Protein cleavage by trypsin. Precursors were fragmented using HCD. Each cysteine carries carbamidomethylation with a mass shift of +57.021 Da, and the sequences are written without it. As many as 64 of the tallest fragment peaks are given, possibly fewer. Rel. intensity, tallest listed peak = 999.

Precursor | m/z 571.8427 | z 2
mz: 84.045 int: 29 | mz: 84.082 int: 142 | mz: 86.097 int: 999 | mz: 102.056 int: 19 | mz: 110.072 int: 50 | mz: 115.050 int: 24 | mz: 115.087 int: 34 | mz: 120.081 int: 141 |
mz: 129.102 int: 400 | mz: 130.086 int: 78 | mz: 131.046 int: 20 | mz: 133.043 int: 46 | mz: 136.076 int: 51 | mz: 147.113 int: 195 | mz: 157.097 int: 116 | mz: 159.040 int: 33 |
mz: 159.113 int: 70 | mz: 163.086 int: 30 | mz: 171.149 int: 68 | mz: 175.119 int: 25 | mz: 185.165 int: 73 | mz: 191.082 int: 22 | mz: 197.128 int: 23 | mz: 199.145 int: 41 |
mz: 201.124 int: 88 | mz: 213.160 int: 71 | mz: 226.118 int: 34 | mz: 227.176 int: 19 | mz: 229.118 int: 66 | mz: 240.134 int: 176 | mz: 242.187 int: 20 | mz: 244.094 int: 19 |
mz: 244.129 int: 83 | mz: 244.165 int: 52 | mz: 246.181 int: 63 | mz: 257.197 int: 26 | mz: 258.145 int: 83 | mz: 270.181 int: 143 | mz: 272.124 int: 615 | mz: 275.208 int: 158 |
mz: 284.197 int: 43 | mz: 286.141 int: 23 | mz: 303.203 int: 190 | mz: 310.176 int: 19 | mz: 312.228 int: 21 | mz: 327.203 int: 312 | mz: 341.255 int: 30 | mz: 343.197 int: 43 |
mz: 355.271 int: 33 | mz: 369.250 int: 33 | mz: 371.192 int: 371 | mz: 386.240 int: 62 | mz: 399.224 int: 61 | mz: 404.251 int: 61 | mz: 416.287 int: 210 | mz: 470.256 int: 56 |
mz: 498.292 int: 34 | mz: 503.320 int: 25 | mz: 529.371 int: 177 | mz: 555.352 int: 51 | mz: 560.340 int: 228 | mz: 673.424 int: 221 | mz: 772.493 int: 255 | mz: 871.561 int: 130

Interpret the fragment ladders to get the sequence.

Neutral mass 1141.671 Da (precursor m/z 571.8427, 2+).

y series, C-terminal residue first, counted from water plus a proton (19.018):
y1 147.113: +128.095 = K
y2 275.208: +128.095 = K
y3 404.251: +129.043 = E
y4 503.320: +99.069 = V
y5 560.340: +57.020 = G
y6 673.424: +113.084 = L/I
y7 772.493: +99.069 = V
y8 871.561: +99.068 = V
Going from the last y ion to the whole peptide (MH+): 271.12 = possibly D + R

Beginning at a proton (1.007), read the b ions from the N-terminus:
b1 159.040: +158.033 = D with the terminal +43.01
b2 272.124: +113.084 = L/I
b3 371.192: +99.068 = V
b4 470.256: +99.064 = V

For the matched peptide, [Carbamyl]-DIVVLGVEKK, the calculated mass is 1141.671 Da. Note that the steps do not separate L from I.

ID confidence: 99%
Identified fragments:
Imm-E-H2O: 84.05
Imm-K-NH3: 84.08
Imm-L/I: 86.10
Imm-E: 102.06
y1-H2O: 129.10
y1-NH3: 130.09
a1: 131.05
y1: 147.11
internal GV: 157.10
b1: 159.04
internal VV-CO: 171.15
internal IV-CO: 185.17
internal VV: 199.15
internal VE-CO: 201.12
internal IV: 213.16
internal VE: 229.12
internal EK-H2O: 240.13
a2: 244.13
y2-H2O: 257.20
internal EK: 258.15
internal VLG: 270.18
b2: 272.12
y2: 275.21
internal GVE: 286.14
internal IVV: 312.23
a3: 343.20
internal VVLG: 369.25
b3: 371.19
y3-H2O: 386.24
internal LGVE: 399.22
y3: 404.25
b4: 470.26
y4: 503.32
y5: 560.34
y6: 673.42
y7: 772.49
y8: 871.56